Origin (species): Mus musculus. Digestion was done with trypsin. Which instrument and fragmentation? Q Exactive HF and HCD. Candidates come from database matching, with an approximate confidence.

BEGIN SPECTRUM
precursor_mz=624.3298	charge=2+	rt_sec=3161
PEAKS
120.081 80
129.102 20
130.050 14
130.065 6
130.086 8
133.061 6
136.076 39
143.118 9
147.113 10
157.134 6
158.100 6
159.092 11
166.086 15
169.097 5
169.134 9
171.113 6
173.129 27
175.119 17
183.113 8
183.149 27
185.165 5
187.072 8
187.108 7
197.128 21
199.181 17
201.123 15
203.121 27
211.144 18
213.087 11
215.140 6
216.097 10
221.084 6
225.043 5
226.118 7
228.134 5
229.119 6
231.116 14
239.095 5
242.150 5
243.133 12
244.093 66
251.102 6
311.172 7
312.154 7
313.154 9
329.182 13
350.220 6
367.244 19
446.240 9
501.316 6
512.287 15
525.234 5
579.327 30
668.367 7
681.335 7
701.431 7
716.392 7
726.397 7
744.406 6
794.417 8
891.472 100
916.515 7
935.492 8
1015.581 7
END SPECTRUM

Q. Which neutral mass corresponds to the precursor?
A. 1246.645 Da, i.e. (m/z − 1.00728) × 2.

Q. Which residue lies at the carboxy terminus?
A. Phenylalanine (F).

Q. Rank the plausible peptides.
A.
1. GGELPLRPDFF	90%

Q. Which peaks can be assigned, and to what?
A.
120.081  immonium F
166.086  y1
216.097  a3
244.093  b3
313.154  y2
367.244  internal PLR
446.240  y7^2+
525.234  y4
579.327  internal PLRPD
681.335  y5
726.397  internal PLRPDF
794.417  y6
891.472  y7
935.492  b9

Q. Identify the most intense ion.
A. Peak at m/z 891.472, assigned y7: the last 7 residues (PLRPDFF), charge 1+.

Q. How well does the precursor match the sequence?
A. The error is +8.3 ppm, given a calculated m/z of 624.3246.

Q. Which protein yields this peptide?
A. Type-1 angiotensin II receptor-associated protein (Agtrap, Q9WVK0), residues 114 to 124.

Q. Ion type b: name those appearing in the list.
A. b3 and b9.